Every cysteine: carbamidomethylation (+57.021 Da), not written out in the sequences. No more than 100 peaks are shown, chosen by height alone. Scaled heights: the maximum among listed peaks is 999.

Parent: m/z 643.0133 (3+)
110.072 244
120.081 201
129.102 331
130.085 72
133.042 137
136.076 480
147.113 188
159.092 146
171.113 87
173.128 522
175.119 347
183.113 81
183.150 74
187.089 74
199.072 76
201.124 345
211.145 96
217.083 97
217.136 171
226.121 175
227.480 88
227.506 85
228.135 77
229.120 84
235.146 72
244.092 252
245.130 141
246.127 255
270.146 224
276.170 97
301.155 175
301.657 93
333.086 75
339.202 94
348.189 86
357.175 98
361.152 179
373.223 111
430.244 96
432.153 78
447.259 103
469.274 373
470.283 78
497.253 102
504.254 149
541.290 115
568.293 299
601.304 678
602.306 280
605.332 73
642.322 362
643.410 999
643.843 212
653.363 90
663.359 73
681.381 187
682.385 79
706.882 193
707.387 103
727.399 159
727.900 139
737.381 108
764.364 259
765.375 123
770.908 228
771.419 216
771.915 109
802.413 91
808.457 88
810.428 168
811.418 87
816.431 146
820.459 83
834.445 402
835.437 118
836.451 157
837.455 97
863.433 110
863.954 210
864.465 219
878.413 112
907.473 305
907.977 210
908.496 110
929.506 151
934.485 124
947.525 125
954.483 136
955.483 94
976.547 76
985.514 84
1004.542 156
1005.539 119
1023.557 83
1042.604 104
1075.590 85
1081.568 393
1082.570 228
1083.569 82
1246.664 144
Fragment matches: y(1) +K 147.113, y(5) 469.274, y(5) 2+ 235.146, y(10) 1081.568, y(10) 2+ 541.290, y(11) 2+ +K 605.332, y(13) 2+ +PF 727.399, y(15) 2+ +CI 863.954, b(2) +SL 201.124, b(3) +C 361.152, y(1)-H2O 129.102, y(1)-NH3 130.085, b(2)-H2O 183.113, a(2) 173.128, internal PGA 226.121, internal PFK 373.223, imm F 120.081, imm C(cam) 133.042, y(13) 2+ iso1 727.900, y(10) iso1 1082.570, y(10) iso2 1083.569
Best candidate: SLCIPFKPLCELPPGAK
Confidence in the match: high
Chemical formula: C88H143N21O23S2; Precursor mass error: +3.8 ppm; Protein: Bifunctional glutamate/proline--tRNA ligase (EPRS1, A0AAA9TMZ2); Protein's organism: Bos taurus

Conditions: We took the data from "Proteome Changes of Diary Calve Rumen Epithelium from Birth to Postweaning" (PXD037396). In terms of species, the sample is from Bos taurus. Experimental condition: strain: Holstein; material: rumen epithelium. Digestion protease: trypsin. The fragmentation method was HCD, and the measurements were made on Q Exactive HF.